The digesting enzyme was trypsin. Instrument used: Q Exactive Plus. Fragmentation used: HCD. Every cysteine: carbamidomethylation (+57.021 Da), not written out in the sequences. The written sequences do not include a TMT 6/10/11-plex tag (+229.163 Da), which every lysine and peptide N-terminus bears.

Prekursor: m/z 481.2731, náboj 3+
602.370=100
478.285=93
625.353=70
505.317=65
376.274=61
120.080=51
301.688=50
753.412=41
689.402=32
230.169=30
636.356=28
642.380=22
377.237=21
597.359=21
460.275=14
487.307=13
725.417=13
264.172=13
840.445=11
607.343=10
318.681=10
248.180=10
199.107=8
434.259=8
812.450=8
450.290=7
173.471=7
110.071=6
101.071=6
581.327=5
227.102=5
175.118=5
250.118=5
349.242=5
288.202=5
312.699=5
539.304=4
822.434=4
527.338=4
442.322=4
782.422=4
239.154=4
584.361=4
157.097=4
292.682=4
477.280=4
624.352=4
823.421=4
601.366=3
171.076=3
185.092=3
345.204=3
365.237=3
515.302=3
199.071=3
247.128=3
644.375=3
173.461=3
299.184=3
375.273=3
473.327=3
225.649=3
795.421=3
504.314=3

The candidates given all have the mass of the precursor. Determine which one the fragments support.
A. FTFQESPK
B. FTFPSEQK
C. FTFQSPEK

It is C, FTFQSPEK.

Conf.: 0.99
Explained peaks:
376.274: y1 +K
505.317: y2 +E
602.370: y3 +P
301.688: y3^2+
689.402: y4 +S
345.204: y4^2+
377.237: b1 +F
478.285: b2 +T
625.353: b3 +F
753.412: b4 +Q
840.445: b5 +S
487.307: y2-18
584.361: y3-18
292.682: y3-18^2+
460.275: b2-18
607.343: b3-18
822.434: b5-18
823.421: b5-17
349.242: a1
450.290: a2
597.359: a3
725.417: a4
812.450: a5
157.097: internal SP-28
185.092: internal SP
199.107: internal PE-28
227.102: internal PE
101.071: imm(Q)
120.080: imm(F)
230.169: whole tag